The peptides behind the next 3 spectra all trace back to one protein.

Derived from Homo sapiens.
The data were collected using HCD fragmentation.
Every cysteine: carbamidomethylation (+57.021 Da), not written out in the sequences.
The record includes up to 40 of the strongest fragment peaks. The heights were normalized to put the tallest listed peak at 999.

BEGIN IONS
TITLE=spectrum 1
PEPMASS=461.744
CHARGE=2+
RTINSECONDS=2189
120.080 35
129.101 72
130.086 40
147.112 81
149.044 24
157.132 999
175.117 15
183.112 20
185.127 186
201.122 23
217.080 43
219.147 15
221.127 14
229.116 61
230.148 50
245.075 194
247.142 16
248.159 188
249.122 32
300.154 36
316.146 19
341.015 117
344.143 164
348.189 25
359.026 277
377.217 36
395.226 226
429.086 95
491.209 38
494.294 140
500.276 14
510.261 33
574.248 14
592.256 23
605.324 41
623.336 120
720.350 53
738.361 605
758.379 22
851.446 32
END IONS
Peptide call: ALDEVFTK, 99%
Marked peaks: immonium F = 120.08 | y1-H2O = 129.10 | y1-NH3 = 130.09 | y1 = 147.11 | a2 = 157.13 | b2 = 185.13 | internal-LD-CO = 201.12 | internal-DE-CO = 217.08 | internal-VF-CO = 219.15 | internal-FT-CO = 221.13 | internal-LD = 229.12 | y2-H2O = 230.15 | internal-DE = 245.08 | internal-VF = 247.14 | y2 = 248.16 | internal-FT = 249.12 | b3 = 300.15 | internal-DEV = 344.14 | internal-VFT = 348.19 | y3-H2O = 377.22 | y3 = 395.23 | internal-DEVF = 491.21 | y4 = 494.29 | y5-H2O = 605.32 | y5 = 623.34 | y6-H2O = 720.35 | y6 = 738.36 | y7 = 851.45

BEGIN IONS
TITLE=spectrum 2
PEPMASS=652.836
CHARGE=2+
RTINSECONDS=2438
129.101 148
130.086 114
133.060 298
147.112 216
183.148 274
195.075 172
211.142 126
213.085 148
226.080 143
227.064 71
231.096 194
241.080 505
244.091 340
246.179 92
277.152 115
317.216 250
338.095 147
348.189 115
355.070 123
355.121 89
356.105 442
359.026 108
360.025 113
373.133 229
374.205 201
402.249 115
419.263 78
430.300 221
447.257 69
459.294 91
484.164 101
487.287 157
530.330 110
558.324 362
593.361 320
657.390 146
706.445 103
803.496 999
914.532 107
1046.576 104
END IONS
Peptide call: EEDQPIYLAVK, 99%
Marked peaks: y1-H2O = 129.10 | y1-NH3 = 130.09 | y1 = 147.11 | internal-PI-CO = 183.15 | internal-PI = 211.14 | a2 = 231.10 | b2-H2O = 241.08 | internal-DQ = 244.09 | y2 = 246.18 | internal-IY = 277.15 | y3 = 317.22 | internal-YLA = 348.19 | internal-EDQ-H2O = 355.12 | b3-H2O = 356.11 | internal-EDQ = 373.13 | internal-PIY = 374.21 | y7^2+ = 402.25 | y4 = 430.30 | internal-YLAV = 447.26 | b4-H2O = 484.16 | internal-PIYL = 487.29 | internal-PIYLA = 558.32 | y5 = 593.36 | internal-PIYLAV = 657.39 | y6 = 706.45 | y7 = 803.50 | y8-NH3 = 914.53 | y9 = 1046.58

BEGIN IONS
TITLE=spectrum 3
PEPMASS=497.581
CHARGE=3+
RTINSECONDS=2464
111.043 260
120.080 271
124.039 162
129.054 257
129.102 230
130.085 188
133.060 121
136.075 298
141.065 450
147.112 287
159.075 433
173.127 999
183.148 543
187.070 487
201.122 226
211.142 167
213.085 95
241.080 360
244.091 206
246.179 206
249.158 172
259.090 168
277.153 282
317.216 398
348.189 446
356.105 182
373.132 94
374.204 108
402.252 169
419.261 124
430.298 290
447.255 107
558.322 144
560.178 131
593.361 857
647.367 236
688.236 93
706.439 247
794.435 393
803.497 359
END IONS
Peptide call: GEEEDQPIYLAVK, 99%
Marked peaks: y1-H2O = 129.10 | y1-NH3 = 130.09 | immonium Y = 136.08 | y1 = 147.11 | a2 = 159.08 | b2 = 187.07 | y2 = 246.18 | y3 = 317.22 | internal-YLA = 348.19 | internal-EDQ = 373.13 | internal-PIY = 374.20 | y7^2+ = 402.25 | y4 = 430.30 | internal-YLAV = 447.26 | internal-PIYLA = 558.32 | b5 = 560.18 | y5 = 593.36 | b6 = 688.24 | y6 = 706.44 | y7 = 803.50

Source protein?
Neudesin (NENF, Q9UMX5).

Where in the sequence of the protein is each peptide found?
GEEEDQPIYLAVK (57-69), EEDQPIYLAVK (59-69), ALDEVFTK (124-131).

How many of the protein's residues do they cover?
Of 172 residues, they cover 21 (12%).